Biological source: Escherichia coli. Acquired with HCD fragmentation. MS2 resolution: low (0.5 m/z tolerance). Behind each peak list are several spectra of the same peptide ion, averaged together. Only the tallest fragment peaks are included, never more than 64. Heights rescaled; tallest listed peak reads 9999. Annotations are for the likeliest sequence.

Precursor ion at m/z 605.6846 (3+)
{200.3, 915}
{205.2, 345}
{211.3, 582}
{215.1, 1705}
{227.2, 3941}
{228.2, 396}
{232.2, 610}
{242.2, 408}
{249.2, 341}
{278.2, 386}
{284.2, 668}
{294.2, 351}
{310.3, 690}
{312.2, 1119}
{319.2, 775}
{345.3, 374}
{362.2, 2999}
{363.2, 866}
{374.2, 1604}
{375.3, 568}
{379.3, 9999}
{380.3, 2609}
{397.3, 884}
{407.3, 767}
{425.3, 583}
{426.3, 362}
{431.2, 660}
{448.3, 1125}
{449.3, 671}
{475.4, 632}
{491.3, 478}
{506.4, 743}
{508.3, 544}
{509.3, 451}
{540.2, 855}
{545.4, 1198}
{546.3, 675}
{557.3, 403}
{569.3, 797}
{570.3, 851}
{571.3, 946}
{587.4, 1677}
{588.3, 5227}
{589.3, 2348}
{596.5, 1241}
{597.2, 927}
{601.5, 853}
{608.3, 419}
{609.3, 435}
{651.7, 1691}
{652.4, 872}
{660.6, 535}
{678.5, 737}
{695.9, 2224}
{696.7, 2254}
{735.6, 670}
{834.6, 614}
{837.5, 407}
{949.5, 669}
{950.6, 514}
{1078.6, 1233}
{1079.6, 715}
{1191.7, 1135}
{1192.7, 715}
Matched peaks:
379.3: y3-18
380.3: y3-18+i
695.9: y12^2
651.7: y11-18^2
587.4: y10-18^2
1078.6: y9
1191.7: y10
312.2: b3
397.3: y3
540.2: y9^2
407.3: b4-18
1079.6: y9+i
1192.7: y10+i
735.6: y6
949.5: y8
284.2: a3
475.4: y8^2
834.6: y7
425.3: b4
211.3: b2
660.6: y11^2
950.6: y8+i
491.3: b9^2
278.2: y2
294.2: b3-18
Rank 1: Q(-17.03)VTIAQLEDVKPLL(+6.02)MK 99%
Intensity explained: 44%
Protein: High-affinity zinc uptake system protein ZnuA (znuA, P39172)
Position in protein: 101-116
Taxon: Escherichia coli
Stretches of unproven order: Q1-V2, K11-L13, M15-K16